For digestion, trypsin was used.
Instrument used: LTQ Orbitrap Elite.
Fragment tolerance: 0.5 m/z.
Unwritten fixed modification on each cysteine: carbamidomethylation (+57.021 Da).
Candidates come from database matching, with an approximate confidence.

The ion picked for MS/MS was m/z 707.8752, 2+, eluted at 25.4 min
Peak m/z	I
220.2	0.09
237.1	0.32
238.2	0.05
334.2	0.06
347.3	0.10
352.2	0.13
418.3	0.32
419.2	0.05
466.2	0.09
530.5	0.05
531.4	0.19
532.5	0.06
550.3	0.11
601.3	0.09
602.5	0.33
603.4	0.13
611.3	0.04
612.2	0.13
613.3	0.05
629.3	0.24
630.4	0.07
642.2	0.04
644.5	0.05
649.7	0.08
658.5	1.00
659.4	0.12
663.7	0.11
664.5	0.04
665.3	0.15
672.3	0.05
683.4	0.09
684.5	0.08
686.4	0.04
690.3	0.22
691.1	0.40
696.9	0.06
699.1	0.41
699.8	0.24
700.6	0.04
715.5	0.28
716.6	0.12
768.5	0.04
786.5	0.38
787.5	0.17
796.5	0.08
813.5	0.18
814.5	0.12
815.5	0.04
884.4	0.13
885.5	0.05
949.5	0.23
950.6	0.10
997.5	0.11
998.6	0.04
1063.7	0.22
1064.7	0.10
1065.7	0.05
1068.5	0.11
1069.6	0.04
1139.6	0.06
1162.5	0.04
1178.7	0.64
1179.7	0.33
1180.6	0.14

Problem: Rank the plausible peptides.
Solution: VHDNYALALAATR
Estimated confidence: secure, 99%
Close rivals: none found

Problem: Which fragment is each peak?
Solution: y3 347.3 | y4 418.3 | y5 531.4 | y6 602.5 | y7 715.5 | y8 786.5 | y9 949.5 | y10 1063.7 | y11 1178.7 | y12^2+ 658.5 | b2 237.1 | b3 352.2 | b4 466.2 | b5 629.3 | b7 813.5 | b8 884.4 | b9 997.5 | b10 1068.5 | b11 1139.6 | y8-H2O 768.5 | b2-NH3 220.2 | b3-H2O 334.2 | b5-H2O 611.3 | b5-NH3 612.2 | b6-NH3 683.4 | b7-NH3 796.5 | a5 601.3 | a6 672.3 | parent-H2O^2+ 699.1 | y4 iso1 419.2 | y6 iso1 603.4 | b5-NH3 iso1 613.3 | b5 iso1 630.4 | y7 iso1 716.6 | y8 iso1 787.5 | b7 iso1 814.5 | b8 iso1 885.5 | y9 iso1 950.6 | b9 iso1 998.6 | y10 iso1 1064.7 | b10 iso1 1069.6 | y11 iso1 1179.7

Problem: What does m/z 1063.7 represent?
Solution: m/z 1063.7 is assigned as y10, that is, the last 10 residues (NYALALAATR), charge 1+.

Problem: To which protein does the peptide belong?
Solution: DNA photolyase, putative (Tb11.01.4170, Q382U6), residues 218 to 230.

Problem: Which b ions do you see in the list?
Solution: b2, b3, b4, b5, b7, b8, b9, b10 and b11.

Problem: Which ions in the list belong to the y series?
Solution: y3, y4, y5, y6, y7, y8, y9, y10, y11 and y12.